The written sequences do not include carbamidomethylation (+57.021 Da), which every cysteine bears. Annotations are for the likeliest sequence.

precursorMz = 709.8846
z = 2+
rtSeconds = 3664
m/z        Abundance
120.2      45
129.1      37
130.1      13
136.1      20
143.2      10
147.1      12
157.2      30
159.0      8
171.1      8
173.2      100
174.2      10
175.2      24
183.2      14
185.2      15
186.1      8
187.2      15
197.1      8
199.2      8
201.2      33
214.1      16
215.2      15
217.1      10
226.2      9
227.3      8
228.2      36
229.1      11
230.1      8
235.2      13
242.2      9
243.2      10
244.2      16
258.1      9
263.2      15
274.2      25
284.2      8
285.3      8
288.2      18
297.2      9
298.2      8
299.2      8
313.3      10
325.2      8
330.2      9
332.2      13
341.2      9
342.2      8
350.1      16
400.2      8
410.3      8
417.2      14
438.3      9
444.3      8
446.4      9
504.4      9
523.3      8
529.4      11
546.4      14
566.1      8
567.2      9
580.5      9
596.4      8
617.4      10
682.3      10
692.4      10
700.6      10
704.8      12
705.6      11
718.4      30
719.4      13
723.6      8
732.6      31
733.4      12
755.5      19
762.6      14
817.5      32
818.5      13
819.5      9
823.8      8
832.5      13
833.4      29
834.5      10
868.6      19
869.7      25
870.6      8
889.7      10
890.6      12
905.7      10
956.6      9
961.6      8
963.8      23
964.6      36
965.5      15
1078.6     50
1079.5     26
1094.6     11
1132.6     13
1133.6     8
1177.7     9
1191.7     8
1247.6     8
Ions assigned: 175.2 = y1 +R; 274.2 = y2 +V; 504.4 = y4 +DD; 617.4 = y5 +L; 718.4 = y6 +T; 817.5 = y7 +V; 964.6 = y8 +F; 1078.6 = y9 +N; 1191.7 = y10 +I; 596.4 = y10++; 157.2 = b2 +GV; 228.2 = b3 +A; 341.2 = b4 +I; 400.2 = y7-H2O++; 438.3 = b5-NH3; 129.1 = a2; 313.3 = a4; 120.2 = immonium F; 719.4 = y6 iso1; 818.5 = y7 iso1; 965.5 = y8 iso1; 1079.5 = y9 iso1
Candidate sequences: {"GVAINFVTLDDVR": 0.99}
Precursor mass error: -1.3 ppm
Protein: RNA helicase (A0A913XRY8)
Position in protein: 378-390
Organism: Exaiptasia diaphana
Measured neutral mass: 1417.755 Da
Order not shown by the fragments: G1-V2

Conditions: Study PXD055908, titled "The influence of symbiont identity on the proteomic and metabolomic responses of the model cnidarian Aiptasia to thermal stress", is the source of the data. Species of origin: Exaiptasia diaphana. Protease: trypsin. Instrument: Orbitrap Fusion Lumos; fragmentation: HCD. Fragments were measured at unit resolution, so match them within 0.5 m/z.